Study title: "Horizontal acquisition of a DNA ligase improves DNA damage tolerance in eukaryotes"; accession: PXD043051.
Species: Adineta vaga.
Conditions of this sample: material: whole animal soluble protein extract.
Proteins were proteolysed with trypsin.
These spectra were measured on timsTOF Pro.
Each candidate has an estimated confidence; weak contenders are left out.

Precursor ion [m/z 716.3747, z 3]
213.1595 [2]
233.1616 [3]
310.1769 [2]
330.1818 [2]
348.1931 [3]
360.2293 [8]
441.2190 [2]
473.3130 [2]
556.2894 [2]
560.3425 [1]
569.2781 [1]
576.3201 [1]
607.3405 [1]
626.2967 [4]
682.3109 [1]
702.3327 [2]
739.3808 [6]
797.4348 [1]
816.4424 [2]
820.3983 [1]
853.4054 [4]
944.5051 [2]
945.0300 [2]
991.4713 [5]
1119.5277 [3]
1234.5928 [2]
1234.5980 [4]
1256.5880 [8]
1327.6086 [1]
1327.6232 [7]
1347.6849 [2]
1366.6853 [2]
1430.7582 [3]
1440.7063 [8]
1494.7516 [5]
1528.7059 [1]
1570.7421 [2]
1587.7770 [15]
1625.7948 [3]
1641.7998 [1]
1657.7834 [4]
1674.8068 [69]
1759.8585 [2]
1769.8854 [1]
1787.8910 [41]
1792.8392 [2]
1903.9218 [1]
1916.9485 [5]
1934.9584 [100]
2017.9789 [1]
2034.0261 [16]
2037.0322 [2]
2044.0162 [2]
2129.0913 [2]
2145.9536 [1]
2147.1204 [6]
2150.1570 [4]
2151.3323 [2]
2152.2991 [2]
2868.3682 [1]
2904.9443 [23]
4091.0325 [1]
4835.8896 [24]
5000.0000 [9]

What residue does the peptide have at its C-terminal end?
The residue is lysine (K).

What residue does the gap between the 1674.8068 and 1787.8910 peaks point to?
The residue matching the gap of 113.0842 is leucine or isoleucine (L/I), residue mass 113.0841.

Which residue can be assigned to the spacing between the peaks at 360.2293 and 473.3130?
That is a gap of 113.0837, so it matches leucine or isoleucine (L/I) (residue mass 113.0841).

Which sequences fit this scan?
LVFISFLAHQHDLGQMYK, 99%

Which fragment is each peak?
1934.9584,y16
1674.8068,y14
1787.8910,y15
2034.0261,y17
1587.7770,y13
360.2293,b3
1256.5880,y10
1440.7063,y12
1327.6232,y11
2147.1204,parent
739.3808,y6
1916.9485,y16-H2O
991.4713,y8
626.2967,y5
1657.7834,y14-NH3
348.1931,internal FIS
1119.5277,y9
310.1769,y2
441.2190,y3
330.1818,internal FIS-H2O
473.3130,b4
1570.7421,y13-NH3
213.1595,b2
1769.8854,y15-H2O
569.2781,y4
560.3425,b5

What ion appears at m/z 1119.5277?
The identity of the m/z 1119.5277 peak is y9: the last 9 residues (QHDLGQMYK), charge 1+.

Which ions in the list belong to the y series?
y2, y3, y4, y5, y6, y8, y9, y10, y11, y12, y13, y14, y15, y16 and y17.

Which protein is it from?
Uncharacterized protein (BJG266_LOCUS20091, A0A813VRQ2, Adineta steineri), residues 801 to 818; it is shared, with other genes numbering 2.